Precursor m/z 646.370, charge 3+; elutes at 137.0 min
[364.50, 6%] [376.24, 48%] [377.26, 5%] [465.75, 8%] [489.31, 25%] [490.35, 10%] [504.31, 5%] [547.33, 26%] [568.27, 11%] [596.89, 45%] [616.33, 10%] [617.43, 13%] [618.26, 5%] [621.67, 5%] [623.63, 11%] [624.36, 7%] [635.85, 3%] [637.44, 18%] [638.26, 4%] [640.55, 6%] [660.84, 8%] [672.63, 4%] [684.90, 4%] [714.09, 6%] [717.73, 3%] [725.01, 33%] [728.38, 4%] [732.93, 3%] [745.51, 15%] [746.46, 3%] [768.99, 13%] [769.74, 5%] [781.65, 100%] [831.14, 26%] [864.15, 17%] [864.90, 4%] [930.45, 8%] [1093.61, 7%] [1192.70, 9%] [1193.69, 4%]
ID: (tmt)-SPASTWAYVQQLK(tmt)
Confidence: 0.90
Competing matches: none
Chemical formula: C84[13C]8H143N19[15N]2O24
Theoretical neutral mass: 1936.0824 Da
Backbone bonds with an ion: 6 of 12
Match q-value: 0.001
Source protein: Rap guanine nucleotide exchange factor 3 (RAPGEF3, O95398)
Protein positions: 894-906
Organism: Homo sapiens
Measured neutral mass: 1936.088 Da
Peak assignments: 376.24 (y1), 377.26 (y1 isotope), 465.75 (b7^2), 489.31 (y2), 490.35 (y2 isotope), 504.31 (y6^2), 547.33 (b8^2), 596.89 (b9^2), 617.43 (y3), 618.26 (y3 isotope), 640.55 (prec-H2O^3), 660.84 (b10^2), 725.01 (b11^2), 728.38 (y4-NH3), 745.51 (y4), 746.46 (y4 isotope), 781.65 (b12^2), 930.45 (b7), 1093.61 (b8), 1192.70 (b9), 1193.69 (b9 isotope)

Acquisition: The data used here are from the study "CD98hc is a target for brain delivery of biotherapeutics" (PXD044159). Sample organism: Homo sapiens. Peptides were produced with trypsin as the protease. Acquisition: CID on Orbitrap Fusion. The fragment scans are low resolution (about ±0.5 m/z).